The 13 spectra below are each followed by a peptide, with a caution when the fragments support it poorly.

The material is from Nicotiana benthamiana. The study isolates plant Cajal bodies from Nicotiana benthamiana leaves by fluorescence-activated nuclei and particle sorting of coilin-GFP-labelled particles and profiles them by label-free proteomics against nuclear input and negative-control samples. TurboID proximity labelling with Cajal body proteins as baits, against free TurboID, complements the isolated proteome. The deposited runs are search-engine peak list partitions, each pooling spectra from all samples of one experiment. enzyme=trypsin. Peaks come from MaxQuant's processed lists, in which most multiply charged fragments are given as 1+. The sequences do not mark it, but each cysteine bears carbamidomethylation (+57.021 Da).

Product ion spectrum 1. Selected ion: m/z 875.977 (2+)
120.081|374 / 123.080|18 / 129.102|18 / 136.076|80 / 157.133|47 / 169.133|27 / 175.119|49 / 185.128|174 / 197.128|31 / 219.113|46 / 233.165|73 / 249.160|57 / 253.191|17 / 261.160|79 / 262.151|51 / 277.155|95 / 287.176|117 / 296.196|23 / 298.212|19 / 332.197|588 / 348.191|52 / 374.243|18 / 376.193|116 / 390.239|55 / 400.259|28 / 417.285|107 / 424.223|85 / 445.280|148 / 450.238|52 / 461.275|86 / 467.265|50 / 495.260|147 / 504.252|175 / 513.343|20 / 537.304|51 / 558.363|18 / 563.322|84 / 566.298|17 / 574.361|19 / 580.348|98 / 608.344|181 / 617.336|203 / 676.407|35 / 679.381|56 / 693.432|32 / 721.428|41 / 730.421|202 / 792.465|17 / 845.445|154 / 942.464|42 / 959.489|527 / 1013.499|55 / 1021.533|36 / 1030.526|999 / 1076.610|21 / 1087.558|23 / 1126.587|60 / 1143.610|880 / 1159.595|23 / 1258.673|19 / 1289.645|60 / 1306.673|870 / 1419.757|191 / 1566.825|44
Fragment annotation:
- 175.119: y1
- 262.151: y2
- 376.193: y3
- 504.252: y4
- 617.336: y5
- 730.421: y6
- 845.445: y7
- 959.489: y8
- 1030.526: y9
- 1143.610: y10
- 1306.673: y11
- 1419.757: y12
- 1566.825: y13
- 185.128: b2
- 332.197: b3
- 445.280: b4
- 608.344: b5
- 721.428: b6
- 792.465: b7
- 1021.533: b9
- 942.464: y8-17
- 1013.499: y9-17
- 1126.587: y10-17
- 1289.645: y11-17
- 157.133: a2
- 417.285: a4
- 580.348: a5
- 693.432: a6
- 219.113: int. AF
- 233.165: int. FL-28
- 249.160: int. LY-28
- 261.160: int. FL
- 277.155: int. LY
- 348.191: int. YLA
- 390.239: int. LYL
- 424.223: int. FLY
- 461.275: int. LYLA
- 495.260: int. AFLY
- 537.304: int. FLYL
- 120.081: imm. F
- 136.076: imm. Y
Candidates, best first:
1. LAFLYLANDILQNSR - 99%
Monoisotopic mass: 1749.9414 Da; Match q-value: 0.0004

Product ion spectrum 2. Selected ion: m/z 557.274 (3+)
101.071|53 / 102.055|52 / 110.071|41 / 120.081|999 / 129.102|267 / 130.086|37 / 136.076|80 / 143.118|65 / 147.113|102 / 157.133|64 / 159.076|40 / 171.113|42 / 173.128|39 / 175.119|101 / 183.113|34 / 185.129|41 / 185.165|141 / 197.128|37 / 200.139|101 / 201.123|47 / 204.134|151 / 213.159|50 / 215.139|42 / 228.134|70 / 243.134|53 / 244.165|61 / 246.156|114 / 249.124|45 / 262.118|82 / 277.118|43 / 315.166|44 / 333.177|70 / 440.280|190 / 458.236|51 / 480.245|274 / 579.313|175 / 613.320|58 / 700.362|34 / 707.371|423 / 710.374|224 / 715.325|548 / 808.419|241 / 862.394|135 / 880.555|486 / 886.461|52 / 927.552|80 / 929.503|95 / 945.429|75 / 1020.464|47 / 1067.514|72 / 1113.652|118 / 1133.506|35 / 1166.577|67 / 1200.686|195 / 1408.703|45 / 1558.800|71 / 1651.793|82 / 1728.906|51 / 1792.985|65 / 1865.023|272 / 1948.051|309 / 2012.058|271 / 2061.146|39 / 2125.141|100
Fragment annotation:
- 147.113: y1
- 204.134: y2
- 333.177: y3
- 480.245: y4
- 579.313: y5
- 707.371: y7
- 808.419: y8
- 715.325: b6
- 862.394: b7
- 1020.464: b9
- 129.102: y1-18
- 130.086: y1-17
- 315.166: y3-18
- 945.429: b8-18
- 143.118: int. AV-28
- 159.076: int. TG
- 171.113: int. AV
- 215.139: int. LE-28
- 228.134: int. GAV
- 243.134: int. LE
- 249.124: int. FT
- 277.118: int. FE
- 102.055: imm. E
- 120.081: imm. F
Candidates, best first:
1. KLEDNDFTGAVFEGK - 99%
Monoisotopic mass: 1668.7995 Da; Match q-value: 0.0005

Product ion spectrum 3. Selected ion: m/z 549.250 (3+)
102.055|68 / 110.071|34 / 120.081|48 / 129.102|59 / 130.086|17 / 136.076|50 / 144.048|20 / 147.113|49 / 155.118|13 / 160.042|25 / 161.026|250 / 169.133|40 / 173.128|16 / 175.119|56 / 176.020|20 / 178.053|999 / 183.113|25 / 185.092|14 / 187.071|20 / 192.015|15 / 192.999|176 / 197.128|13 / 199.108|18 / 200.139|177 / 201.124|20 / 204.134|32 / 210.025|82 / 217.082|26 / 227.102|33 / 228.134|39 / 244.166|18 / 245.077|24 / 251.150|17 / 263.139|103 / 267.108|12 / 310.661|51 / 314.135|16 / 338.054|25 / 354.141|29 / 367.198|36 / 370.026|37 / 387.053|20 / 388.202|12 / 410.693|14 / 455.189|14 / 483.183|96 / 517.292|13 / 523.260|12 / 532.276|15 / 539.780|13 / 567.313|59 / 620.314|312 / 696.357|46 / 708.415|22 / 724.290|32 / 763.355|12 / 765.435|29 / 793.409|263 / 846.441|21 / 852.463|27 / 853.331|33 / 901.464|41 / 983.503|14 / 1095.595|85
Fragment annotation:
- 147.113: y1
- 204.134: y2
- 367.198: y3
- 567.313: y5
- 696.357: y6
- 793.409: y7
- 217.082: b2
- 354.141: b3
- 483.183: b4
- 724.290: b7
- 853.331: b8
- 129.102: y1-18
- 130.086: y1-17
- 388.202: y7-18^2+
- 455.189: a4
- 314.135: int. EPS
- 102.055: imm. E
- 110.071: imm. H
- 136.076: imm. Y
Candidates, best first:
1. DTHEPSGEPESLYGK - 99%
Monoisotopic mass: 1644.7267 Da; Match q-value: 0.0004

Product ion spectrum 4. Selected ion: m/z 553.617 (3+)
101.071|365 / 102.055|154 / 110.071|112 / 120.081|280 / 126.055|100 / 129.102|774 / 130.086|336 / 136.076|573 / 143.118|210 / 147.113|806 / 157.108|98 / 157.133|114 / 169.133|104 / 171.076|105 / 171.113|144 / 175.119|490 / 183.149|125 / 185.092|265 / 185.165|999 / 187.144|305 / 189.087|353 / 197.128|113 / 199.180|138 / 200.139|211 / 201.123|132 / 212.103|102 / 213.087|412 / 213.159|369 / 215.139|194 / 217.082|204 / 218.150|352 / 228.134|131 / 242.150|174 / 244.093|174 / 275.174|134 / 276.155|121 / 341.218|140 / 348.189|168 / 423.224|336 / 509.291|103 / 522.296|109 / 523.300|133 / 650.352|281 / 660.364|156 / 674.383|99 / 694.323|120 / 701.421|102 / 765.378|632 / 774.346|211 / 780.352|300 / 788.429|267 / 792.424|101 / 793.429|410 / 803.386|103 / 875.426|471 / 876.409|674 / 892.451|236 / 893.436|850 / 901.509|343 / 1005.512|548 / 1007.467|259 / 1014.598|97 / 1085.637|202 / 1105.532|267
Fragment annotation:
- 175.119: y1
- 660.364: y5
- 788.429: y6
- 901.509: y7
- 1014.598: y8
- 1085.637: y9
- 217.082: b2
- 157.108: y1-18
- 200.139: y3-17^2+
- 189.087: a2
- 101.071: imm. Q
- 102.055: imm. E
Candidates, best first:
1. SEENNALLQEDLKR - 90%
Monoisotopic mass: 1657.8271 Da; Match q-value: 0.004

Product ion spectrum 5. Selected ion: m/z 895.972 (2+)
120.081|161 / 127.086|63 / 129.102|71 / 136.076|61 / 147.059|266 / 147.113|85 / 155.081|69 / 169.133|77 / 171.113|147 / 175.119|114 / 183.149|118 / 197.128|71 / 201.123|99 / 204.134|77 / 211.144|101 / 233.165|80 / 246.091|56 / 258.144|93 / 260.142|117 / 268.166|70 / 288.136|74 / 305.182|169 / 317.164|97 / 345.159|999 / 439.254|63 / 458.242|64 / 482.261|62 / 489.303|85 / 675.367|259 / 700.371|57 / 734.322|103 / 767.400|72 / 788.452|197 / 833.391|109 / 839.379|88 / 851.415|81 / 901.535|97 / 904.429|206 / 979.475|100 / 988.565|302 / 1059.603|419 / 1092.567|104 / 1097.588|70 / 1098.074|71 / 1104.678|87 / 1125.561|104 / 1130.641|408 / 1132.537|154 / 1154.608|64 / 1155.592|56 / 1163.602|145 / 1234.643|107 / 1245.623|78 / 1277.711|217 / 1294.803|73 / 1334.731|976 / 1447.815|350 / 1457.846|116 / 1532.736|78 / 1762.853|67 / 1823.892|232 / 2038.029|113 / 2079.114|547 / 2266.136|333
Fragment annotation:
- 175.119: y1
- 851.415: y9
- 979.475: y10
- 1092.567: y11
- 1163.602: y12
- 1234.643: y13
- 767.400: y15^2+
- 258.144: b3
Candidates, best first:
1. SGLLWAALQAVSTGSSSR - 90%
Monoisotopic mass: 1789.9323 Da; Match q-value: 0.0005

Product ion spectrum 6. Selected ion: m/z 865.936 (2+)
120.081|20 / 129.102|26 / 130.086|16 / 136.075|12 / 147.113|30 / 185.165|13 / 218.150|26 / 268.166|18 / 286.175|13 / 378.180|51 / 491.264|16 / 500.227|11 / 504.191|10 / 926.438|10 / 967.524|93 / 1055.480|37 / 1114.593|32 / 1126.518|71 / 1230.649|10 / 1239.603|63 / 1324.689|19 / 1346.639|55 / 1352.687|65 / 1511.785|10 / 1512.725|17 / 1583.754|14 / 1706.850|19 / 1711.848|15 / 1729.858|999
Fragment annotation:
- 147.113: y1
- 967.524: y8
- 1114.593: y9
- 504.191: b5
- 129.102: y1-18
- 130.086: y1-17
- 1324.689: y11-18
- 1346.639: b12-18
- 120.081: imm. F
- 136.075: imm. Y
Candidates, best first:
1. TTADDLFPLFDKYGK - 90%
Monoisotopic mass: 1729.8563 Da; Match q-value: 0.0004

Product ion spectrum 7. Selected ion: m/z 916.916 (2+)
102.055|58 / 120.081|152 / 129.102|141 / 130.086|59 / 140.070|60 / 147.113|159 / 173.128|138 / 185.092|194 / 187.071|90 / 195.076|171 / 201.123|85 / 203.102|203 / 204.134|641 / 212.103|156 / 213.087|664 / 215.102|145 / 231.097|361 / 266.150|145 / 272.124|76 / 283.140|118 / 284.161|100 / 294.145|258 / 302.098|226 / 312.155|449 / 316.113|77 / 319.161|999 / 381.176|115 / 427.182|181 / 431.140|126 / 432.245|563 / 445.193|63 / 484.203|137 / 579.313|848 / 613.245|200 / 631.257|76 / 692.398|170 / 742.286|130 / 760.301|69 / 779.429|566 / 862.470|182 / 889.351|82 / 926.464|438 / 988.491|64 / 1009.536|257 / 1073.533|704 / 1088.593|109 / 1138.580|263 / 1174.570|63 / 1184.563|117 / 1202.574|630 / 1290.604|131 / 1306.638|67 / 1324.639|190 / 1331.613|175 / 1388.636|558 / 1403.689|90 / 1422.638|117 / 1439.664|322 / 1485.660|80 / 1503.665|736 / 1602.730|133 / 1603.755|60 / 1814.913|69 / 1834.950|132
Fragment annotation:
- 147.113: y1
- 204.134: y2
- 319.161: y3
- 432.245: y4
- 579.313: y5
- 692.398: y6
- 779.429: y7
- 926.464: y8
- 1073.533: y9
- 1202.574: y10
- 1331.613: y11
- 1388.636: y12
- 1503.665: y13
- 1602.730: y14
- 231.097: b2
- 445.193: b4
- 631.257: b6
- 760.301: b7
- 129.102: y1-18
- 130.086: y1-17
- 862.470: y8-64
- 1009.536: y9-64
- 1138.580: y10-64
- 1184.563: y10-18
- 1324.639: y12-64
- 1439.664: y13-64
- 1485.660: y13-18
- 213.087: b2-18
- 312.155: b3-18
- 427.182: b4-18
- 484.203: b5-18
- 613.245: b6-18
- 742.286: b7-18
- 889.351: b8-18
- 102.055: a1
- 203.102: a2
- 173.128: int. TV-28
- 187.071: int. GE
- 201.123: int. TV
- 215.102: int. VD
- 272.124: int. VDG
- 302.098: int. DGE
- 316.113: int. GEE
- 431.140: int. DGEE
- 120.081: imm. F
Candidates, best first:
1. ETVDGEEFM[+15.9949]SLFIDGK - 99%
Monoisotopic mass: 1831.8186 Da; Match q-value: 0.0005

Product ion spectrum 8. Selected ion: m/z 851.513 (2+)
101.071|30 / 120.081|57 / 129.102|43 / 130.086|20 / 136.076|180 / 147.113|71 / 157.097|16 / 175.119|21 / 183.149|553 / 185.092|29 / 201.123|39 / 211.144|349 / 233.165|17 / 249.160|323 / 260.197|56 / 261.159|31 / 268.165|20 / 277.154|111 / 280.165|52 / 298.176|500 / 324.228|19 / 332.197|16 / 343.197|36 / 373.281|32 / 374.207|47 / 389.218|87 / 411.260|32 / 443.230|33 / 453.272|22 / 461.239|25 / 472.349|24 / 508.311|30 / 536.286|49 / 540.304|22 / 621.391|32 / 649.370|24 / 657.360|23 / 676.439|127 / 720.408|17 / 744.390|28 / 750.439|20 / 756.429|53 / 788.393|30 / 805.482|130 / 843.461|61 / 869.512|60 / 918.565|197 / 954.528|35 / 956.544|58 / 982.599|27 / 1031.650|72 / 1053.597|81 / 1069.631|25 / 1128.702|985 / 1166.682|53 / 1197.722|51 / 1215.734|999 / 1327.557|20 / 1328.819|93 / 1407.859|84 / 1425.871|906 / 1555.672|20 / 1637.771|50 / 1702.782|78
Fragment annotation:
- 147.113: y1
- 260.197: y2
- 373.281: y3
- 472.349: y4
- 676.439: y6
- 805.482: y7
- 918.565: y8
- 1031.650: y9
- 1128.702: y10
- 1215.734: y11
- 1328.819: y12
- 1425.871: y13
- 277.154: b2
- 374.207: b3
- 129.102: y1-18
- 130.086: y1-17
- 1197.722: y11-18
- 1407.859: y13-18
- 249.160: a2
- 157.097: int. SP-28
- 183.149: int. IP-28
- 185.092: int. SP
- 201.123: int. LS
- 211.144: int. IP
- 280.165: int. PLS-18
- 298.176: int. PLS
- 324.228: int. IPL
- 411.260: int. IPLS
- 453.272: int. PILE
- 508.311: int. PLSPI
- 657.360: int. PILEGF
- 120.081: imm. F
- 136.076: imm. Y
Candidates, best first:
1. YIPLSPILEGFVILK - 50%
2. YIPISPILEGFVILK - 50%
These differ only by I and L, which have the same mass.

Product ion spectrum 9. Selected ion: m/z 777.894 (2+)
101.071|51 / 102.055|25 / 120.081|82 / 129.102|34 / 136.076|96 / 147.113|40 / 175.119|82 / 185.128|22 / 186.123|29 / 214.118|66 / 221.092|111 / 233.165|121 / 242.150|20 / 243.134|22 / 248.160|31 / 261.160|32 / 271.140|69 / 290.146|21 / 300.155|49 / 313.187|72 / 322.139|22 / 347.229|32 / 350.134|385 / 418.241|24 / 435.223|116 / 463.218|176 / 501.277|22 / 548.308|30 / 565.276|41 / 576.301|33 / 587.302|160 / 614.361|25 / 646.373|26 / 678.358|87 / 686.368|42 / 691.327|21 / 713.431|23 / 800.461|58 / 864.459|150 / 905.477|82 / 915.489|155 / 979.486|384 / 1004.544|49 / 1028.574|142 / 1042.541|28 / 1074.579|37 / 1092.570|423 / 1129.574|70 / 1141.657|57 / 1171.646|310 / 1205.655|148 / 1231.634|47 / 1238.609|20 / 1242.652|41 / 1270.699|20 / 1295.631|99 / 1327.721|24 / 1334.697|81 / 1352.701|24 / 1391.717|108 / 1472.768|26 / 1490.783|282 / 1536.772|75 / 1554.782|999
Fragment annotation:
- 175.119: y1
- 290.146: y2
- 418.241: y3
- 565.276: y4
- 678.358: y5
- 864.459: y7
- 979.486: y8
- 1092.570: y9
- 1205.655: y10
- 1334.697: y11
- 1391.717: y12
- 221.092: b2
- 350.134: b3
- 463.218: b4
- 576.301: b5
- 691.327: b6
- 501.277: y4-64
- 614.361: y5-64
- 713.431: y6-64
- 800.461: y7-64
- 915.489: y8-64
- 1028.574: y9-64
- 1141.657: y10-64
- 1270.699: y11-64
- 1327.721: y12-64
- 322.139: a3
- 435.223: a4
- 548.308: a5
- 1554.782: precursor
- 300.155: int. GEI
- 102.055: imm. E
- 136.076: imm. Y
Candidates, best first:
1. YGEIIDSVIM[+15.9949]KDR - 99%
Monoisotopic mass: 1553.7759 Da; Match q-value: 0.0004

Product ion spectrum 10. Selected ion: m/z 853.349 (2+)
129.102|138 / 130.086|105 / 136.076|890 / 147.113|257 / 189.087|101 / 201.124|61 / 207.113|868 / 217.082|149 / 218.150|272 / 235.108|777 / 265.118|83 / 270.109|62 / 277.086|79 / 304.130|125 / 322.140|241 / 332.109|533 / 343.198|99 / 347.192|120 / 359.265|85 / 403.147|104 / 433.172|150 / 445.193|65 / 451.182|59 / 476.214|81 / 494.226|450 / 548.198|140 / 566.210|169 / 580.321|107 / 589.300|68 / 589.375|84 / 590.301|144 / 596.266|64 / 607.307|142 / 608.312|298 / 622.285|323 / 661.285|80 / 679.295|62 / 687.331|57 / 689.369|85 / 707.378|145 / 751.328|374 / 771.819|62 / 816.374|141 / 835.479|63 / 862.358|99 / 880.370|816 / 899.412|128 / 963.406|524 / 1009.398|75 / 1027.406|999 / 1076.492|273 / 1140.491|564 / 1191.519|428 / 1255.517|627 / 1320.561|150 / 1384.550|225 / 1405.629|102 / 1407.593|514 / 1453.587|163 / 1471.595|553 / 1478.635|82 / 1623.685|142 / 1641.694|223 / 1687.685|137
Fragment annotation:
- 147.113: y1
- 218.150: y2
- 347.192: y3
- 494.226: y4
- 622.285: y5
- 751.328: y6
- 880.370: y7
- 1027.406: y8
- 1140.491: y9
- 1255.517: y10
- 1384.550: y11
- 1471.595: y12
- 771.819: y13^2+
- 235.108: b2
- 322.140: b3
- 451.182: b4
- 566.210: b5
- 679.295: b6
- 129.102: y1-18
- 130.086: y1-17
- 201.124: y2-17
- 476.214: y4-18
- 687.331: y6-64
- 816.374: y7-64
- 862.358: y7-18
- 963.406: y8-64
- 1009.398: y8-18
- 1076.492: y9-64
- 1191.519: y10-64
- 1320.561: y11-64
- 1407.593: y12-64
- 1453.587: y12-18
- 1478.635: y13-64
- 304.130: b3-18
- 433.172: b4-18
- 548.198: b5-18
- 661.285: b6-18
- 207.113: a2
- 189.087: int. SE-28
- 217.082: int. SE
- 277.086: int. M[+15.9949]E
- 332.109: int. SED
- 403.147: int. ASED
- 445.193: int. SEDL
- 136.076: imm. Y
Candidates, best first:
1. YASEDLM[+15.9949]EEQM[+15.9949]EAK - 99%
Monoisotopic mass: 1704.6859 Da; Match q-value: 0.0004

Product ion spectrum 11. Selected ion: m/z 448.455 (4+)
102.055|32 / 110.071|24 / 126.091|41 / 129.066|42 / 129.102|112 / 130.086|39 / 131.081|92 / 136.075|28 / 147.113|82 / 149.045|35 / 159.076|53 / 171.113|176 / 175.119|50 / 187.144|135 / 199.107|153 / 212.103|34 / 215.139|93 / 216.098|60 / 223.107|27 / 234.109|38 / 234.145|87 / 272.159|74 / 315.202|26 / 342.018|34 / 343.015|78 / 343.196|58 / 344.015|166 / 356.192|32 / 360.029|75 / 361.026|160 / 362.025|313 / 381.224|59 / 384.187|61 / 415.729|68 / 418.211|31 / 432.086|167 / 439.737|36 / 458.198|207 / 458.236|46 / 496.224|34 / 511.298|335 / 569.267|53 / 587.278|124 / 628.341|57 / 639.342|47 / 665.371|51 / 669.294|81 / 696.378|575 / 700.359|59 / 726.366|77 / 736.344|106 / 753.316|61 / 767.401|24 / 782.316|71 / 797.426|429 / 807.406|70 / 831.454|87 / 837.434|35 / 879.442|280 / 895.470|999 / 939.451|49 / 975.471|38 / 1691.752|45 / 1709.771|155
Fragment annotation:
- 147.113: y1
- 234.145: y2
- 458.236: y4
- 587.278: y5
- 700.359: y6
- 975.471: y9
- 458.198: b4
- 669.294: b6
- 129.102: y1-18
- 130.086: y1-17
- 569.267: y5-18
- 102.055: imm. E
- 110.071: imm. H
Candidates, best first:
1. GREDPNM[+15.9949]SSTIESHSK - 90%
Monoisotopic mass: 1789.7901 Da; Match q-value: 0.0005

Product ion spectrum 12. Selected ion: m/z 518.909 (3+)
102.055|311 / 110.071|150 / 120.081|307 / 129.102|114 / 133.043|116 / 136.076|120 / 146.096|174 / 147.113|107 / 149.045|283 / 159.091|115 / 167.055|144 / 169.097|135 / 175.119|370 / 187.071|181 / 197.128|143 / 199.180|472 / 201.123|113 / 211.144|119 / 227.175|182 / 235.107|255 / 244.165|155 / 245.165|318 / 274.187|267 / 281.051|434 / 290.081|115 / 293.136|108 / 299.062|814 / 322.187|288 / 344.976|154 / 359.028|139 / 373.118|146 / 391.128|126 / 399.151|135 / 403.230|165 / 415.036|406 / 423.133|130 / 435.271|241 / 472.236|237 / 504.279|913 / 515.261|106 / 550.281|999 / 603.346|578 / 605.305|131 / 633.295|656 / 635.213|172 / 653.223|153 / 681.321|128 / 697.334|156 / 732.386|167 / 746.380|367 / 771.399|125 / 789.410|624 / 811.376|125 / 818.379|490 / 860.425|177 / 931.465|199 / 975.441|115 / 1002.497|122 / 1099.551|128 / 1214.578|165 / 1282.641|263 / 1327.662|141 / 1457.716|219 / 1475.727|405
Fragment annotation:
- 175.119: y1
- 274.187: y2
- 403.230: y3
- 504.279: y4
- 603.346: y5
- 732.386: y6
- 789.410: y7
- 423.133: b3
- 653.223: b5
- 771.399: y7-18
- 635.213: b5-18
- 235.107: a2
- 373.118: int. CET-18
- 391.128: int. CET
- 102.055: imm. E
- 120.081: imm. F
- 133.043: imm. C(cam)
Candidates, best first:
1. DFCETIGEVTEVR - 99%
Monoisotopic mass: 1553.7032 Da; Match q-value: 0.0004

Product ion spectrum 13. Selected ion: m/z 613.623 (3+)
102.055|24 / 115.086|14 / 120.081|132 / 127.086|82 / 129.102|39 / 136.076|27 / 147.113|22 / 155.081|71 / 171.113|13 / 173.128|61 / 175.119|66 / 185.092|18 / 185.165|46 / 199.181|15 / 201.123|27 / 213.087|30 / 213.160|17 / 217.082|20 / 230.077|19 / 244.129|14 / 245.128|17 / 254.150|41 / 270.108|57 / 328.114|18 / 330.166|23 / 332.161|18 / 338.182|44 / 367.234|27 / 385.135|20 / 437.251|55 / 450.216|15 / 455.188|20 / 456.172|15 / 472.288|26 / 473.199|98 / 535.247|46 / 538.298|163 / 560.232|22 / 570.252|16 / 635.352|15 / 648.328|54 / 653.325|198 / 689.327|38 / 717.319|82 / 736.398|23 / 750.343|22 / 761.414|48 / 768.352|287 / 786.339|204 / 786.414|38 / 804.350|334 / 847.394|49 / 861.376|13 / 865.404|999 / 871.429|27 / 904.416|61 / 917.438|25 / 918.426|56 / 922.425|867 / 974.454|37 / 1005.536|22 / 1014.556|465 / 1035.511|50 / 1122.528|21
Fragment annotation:
- 175.119: y1
- 338.182: y2
- 437.251: y3
- 538.298: y4
- 653.325: y5
- 768.352: y6
- 865.404: y7
- 922.425: y8
- 1035.511: y9
- 230.077: b2
- 473.199: b4
- 570.252: b5
- 717.319: b6
- 804.350: b7
- 917.438: b8
- 974.454: b9
- 750.343: y6-18
- 847.394: y7-18
- 904.416: y8-18
- 455.188: b4-18
- 456.172: b4-17
- 786.339: b7-18
- 450.216: b8-18^2+
- 689.327: a6
- 127.086: int. GP-28
- 155.081: int. GP
- 171.113: int. IG
- 173.128: int. SI-28
- 185.092: int. DP-28
- 201.123: int. SI
- 213.087: int. DP
- 217.082: int. DT
- 244.129: int. DK
- 245.128: int. PF
- 270.108: int. GPD
- 328.114: int. PDD
- 332.161: int. PFS
- 385.135: int. GPDD
- 120.081: imm. F
- 136.076: imm. Y
Candidates, best first:
1. NDKDPFSIGPDDTVYR - 99%
Monoisotopic mass: 1837.8483 Da; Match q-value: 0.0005